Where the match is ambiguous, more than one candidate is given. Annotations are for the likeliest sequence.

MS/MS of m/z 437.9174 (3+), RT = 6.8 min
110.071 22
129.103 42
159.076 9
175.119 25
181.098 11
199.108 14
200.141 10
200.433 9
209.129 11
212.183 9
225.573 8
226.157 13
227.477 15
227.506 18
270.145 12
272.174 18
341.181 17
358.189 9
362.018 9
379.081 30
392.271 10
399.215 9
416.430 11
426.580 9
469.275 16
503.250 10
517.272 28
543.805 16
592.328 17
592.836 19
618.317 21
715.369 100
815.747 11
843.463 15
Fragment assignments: 715.369 (y7), 517.272 (y5), 175.119 (y1), 618.317 (y6), 272.174 (y2), 341.181 (internal PTAA), 592.328 (y12²⁺), 543.805 (y11²⁺), 469.275 (b5), 843.463 (y8), 199.108 (internal PT), 226.157 (b2), 270.145 (internal PTA), 209.129 (b2-NH3), 181.098 (internal PT-H2O), 358.189 (y7²⁺), 159.076 (internal SA)
Best match: KPTAAKPTSSAPR
Confidence in the match: very high, 99%
Other possibilities: n/a
Mods: none; Calculated mass: 1310.7306 Da; Share of listed intensity explained: 58%; Bond coverage: 8 of 12; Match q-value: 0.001; From protein: Microtubule-associated protein 4 (MAP4, P36225); Residues: 853-865; Precursor neutral mass: 1310.730 Da; Order not fixed by the main ion series: T3-A5, S9-A11

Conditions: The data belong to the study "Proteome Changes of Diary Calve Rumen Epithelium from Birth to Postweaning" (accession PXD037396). Biological source: Bos taurus. Conditions of this sample: strain: Holstein; material: rumen epithelium. The proteins underwent trypsin digestion. Note that the data were acquired on Q Exactive HF with HCD fragmentation.